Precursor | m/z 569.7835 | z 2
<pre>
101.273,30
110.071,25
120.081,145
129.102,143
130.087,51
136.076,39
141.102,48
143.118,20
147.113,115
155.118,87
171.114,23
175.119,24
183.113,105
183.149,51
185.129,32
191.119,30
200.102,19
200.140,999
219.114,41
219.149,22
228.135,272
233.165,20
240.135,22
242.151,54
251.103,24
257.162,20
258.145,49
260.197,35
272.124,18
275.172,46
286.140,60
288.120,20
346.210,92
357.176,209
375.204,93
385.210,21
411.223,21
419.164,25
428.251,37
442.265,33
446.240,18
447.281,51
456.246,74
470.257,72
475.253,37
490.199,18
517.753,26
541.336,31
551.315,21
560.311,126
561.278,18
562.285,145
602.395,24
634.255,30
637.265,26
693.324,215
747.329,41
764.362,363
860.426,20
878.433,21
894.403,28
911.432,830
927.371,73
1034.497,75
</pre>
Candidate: NIFAMSEAQK
Estimated confidence: secure, 99%
Other candidates: none
Mods: none; Precursor mass error: +3.2 ppm; Share of listed intensity explained: 68%; Bonds covered: 8 of 9; Measured neutral mass: 1137.552 Da; Order not fixed by the main ion series: N1-I2
Assignments:
| m/z | ion |
|---|---|
| 147.113 | y1 |
| 275.172 | y2 |
| 346.210 | y3 |
| 475.253 | y4 |
| 562.285 | y5 |
| 693.324 | y6 |
| 764.362 | y7 |
| 911.432 | y8 |
| 228.135 | b2 |
| 375.204 | b3 |
| 446.240 | b4 |
| 129.102 | y1-H2O |
| 130.087 | y1-NH3 |
| 257.162 | y2-H2O |
| 258.145 | y2-NH3 |
| 747.329 | y7-NH3 |
| 894.403 | y8-NH3 |
| 200.140 | a2 |
| 191.119 | int FA-CO |
| 200.102 | int AQ |
| 219.114 | int FA |
| 288.120 | int SEA |
| 120.081 | immonium F |

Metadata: The study's record names Nitratidesulfovibrio vulgaris str. Hildenborough and Methanococcus maripaludis S2. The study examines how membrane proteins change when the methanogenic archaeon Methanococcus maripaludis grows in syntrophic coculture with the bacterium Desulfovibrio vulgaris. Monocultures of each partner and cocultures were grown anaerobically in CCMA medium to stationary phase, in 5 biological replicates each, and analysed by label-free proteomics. Experimental condition: treatment: monoculture; material: whole cells; medium: CCMA medium, anaerobic, 37 °C; time: stationary phase. Proteolysis: trypsin. The measurements used Orbitrap Exploris 480 as the mass spectrometer and HCD for fragmentation.